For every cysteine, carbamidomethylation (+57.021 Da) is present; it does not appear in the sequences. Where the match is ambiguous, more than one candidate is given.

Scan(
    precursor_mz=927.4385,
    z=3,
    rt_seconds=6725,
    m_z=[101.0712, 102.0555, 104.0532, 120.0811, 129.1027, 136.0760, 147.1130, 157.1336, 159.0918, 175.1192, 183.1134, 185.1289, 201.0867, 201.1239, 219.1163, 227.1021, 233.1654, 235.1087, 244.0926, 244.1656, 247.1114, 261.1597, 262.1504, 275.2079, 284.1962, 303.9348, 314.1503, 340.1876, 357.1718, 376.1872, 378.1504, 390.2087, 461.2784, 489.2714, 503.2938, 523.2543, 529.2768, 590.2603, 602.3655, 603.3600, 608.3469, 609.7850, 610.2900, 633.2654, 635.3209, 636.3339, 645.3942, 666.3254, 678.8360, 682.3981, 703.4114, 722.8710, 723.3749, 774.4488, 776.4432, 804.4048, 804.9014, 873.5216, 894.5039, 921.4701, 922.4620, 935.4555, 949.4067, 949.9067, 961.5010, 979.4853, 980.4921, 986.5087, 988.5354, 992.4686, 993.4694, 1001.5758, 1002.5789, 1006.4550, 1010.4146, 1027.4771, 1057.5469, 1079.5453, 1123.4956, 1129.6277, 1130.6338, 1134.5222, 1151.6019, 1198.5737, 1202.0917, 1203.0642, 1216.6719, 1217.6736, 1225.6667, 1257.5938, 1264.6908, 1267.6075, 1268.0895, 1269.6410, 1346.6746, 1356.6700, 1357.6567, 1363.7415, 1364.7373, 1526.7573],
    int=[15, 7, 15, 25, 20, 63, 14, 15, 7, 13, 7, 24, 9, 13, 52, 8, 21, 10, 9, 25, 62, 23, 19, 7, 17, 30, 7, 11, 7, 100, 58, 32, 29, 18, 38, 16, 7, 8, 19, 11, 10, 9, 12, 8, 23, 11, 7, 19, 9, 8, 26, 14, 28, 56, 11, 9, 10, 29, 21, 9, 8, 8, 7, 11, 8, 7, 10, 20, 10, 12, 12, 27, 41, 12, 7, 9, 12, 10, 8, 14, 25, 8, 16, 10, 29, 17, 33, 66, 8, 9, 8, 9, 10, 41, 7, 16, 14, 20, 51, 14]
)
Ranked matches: {"M[Oxidation]VMPSWFDLMGLSPDAPEDEAGIKK": "98%"}
PTMs: oxidation on M1; Elemental formula: C123H190N28O39S3; Share of listed intensity explained: 31%; Bond coverage: 12 of 24; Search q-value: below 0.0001; Precursor neutral mass: 2779.294 Da
Peak labels: 376.1872 int(FDL), 247.1114 b2, 378.1504 b3, 219.1163 a2, 1269.6410 y12, 1202.0917 y22^2, 120.0811 Imm-F, 635.3209 y12^2, 986.5087 y9, 129.1027 y1-H2O, 1356.6700 y13, 104.0532 Imm-M, 1526.7573 y15, 147.1130 y1, 1057.5469 y10, 1267.6075 y23^2, 678.8360 y13^2, 633.2654 int(PSWFD), 1123.4956 b9, 1010.4146 b8, 645.3942 y6, 159.0918 Imm-W, 183.1134 b2-CH4SO, 529.2768 y10^2, 275.2079 y2, 102.0555 Imm-E

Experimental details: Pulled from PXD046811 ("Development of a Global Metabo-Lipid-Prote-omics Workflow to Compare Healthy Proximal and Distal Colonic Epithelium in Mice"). The specimen is from Mus musculus. Experimental condition: genotype: wild type; health: healthy. The digestion used trypsin. Setup: Q Exactive HF-X, HCD.